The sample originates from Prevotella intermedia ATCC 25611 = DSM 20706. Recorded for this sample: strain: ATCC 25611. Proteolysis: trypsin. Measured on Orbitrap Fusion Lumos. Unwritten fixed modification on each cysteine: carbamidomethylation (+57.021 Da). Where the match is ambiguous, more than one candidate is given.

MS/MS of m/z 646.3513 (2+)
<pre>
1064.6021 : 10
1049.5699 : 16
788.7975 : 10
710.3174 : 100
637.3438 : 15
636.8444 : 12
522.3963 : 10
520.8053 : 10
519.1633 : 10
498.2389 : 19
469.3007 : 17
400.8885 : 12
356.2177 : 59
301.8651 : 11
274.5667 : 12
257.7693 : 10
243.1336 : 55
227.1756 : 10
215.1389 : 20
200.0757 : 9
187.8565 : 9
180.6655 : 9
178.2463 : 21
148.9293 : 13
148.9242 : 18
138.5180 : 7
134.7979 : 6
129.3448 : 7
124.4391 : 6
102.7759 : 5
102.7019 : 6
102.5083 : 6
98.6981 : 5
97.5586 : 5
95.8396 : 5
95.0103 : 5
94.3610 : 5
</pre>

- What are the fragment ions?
  498.2389: y4
710.3174: y6 +PD
1049.5699: y9 +LLI
243.1336: b2 +IE
356.2177: b3 +L
469.3007: b4 +L
215.1389: a2
637.3438: parent-18(2+)
227.1756: int(LL)

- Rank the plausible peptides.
  IELLIPDFM[Oxidation]GK (very high, 99%)

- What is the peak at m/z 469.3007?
  At m/z 469.3007 the ion is b4, which denotes the first 4 residues (IELL), charge 1+.

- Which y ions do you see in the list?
  y4, y6 and y9.

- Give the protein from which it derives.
  Lipoyl synthase (lipA, A0A2M8TQ23), residues 460 to 470.

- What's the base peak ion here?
  You are looking at y6 at m/z 710.3174, which corresponds to the last 6 residues (PDFMGK), charge 1+.